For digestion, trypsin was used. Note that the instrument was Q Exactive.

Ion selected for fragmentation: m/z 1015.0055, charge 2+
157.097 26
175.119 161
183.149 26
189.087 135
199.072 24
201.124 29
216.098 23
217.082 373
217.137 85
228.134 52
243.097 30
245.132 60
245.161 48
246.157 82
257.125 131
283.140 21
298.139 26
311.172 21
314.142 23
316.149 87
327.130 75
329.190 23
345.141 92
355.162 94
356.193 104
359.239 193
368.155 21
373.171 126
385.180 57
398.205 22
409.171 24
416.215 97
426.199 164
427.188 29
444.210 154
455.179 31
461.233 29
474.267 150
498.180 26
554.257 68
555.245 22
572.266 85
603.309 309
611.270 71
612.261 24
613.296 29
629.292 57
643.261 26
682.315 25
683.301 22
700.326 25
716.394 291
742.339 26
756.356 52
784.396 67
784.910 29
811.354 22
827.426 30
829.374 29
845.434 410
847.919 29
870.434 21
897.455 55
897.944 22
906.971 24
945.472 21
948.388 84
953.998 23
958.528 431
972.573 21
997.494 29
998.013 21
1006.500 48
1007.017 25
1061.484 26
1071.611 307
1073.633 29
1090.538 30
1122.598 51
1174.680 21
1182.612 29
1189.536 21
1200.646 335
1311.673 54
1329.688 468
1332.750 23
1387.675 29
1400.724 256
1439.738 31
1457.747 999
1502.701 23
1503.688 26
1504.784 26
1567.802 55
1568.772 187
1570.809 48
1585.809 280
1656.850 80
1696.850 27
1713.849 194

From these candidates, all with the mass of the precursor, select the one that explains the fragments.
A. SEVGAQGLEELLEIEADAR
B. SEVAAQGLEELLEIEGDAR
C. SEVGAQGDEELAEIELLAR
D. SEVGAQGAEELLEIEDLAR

Candidate D, SEVGAQGAEELLEIEDLAR. Matching b and y ions: 14 for A, 6 for B, 15 for C and 25 for D.

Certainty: very strong, 99%
Peaks accounted for: 157.097 (int. VG), 175.119 (y1), 189.087 (a2), 199.072 (b2-H2O), 217.082 (b2), 228.134 (int. VGA), 246.157 (y2), 257.125 (int. GAQ), 298.139 (b3-H2O), 316.149 (b3), 355.162 (b4-H2O), 356.193 (int. VGAQ), 359.239 (y3), 373.171 (b4), 416.215 (a5), 426.199 (b5-H2O), 444.210 (b5), 474.267 (y4), 554.257 (b6-H2O), 555.245 (b6-NH3), 572.266 (b6), 603.309 (y5), 611.270 (b7-H2O), 612.261 (b7-NH3), 629.292 (b7), 682.315 (b8-H2O), 683.301 (b8-NH3), 700.326 (b8), 716.394 (y6), 784.396 (y14-H2O++), 811.354 (b9-H2O), 827.426 (y7-H2O), 829.374 (b9), 845.434 (y7), 906.971 (y17++), 958.528 (y8), 1006.500 (prec-NH3++), 1071.611 (y9), 1200.646 (y10), 1311.673 (y11-H2O), 1329.688 (y11), 1400.724 (y12), 1439.738 (y13-H2O), 1457.747 (y13), 1567.802 (y14-H2O), 1568.772 (y14-NH3), 1585.809 (y14), 1656.850 (y15), 1696.850 (y16-NH3), 1713.849 (y16)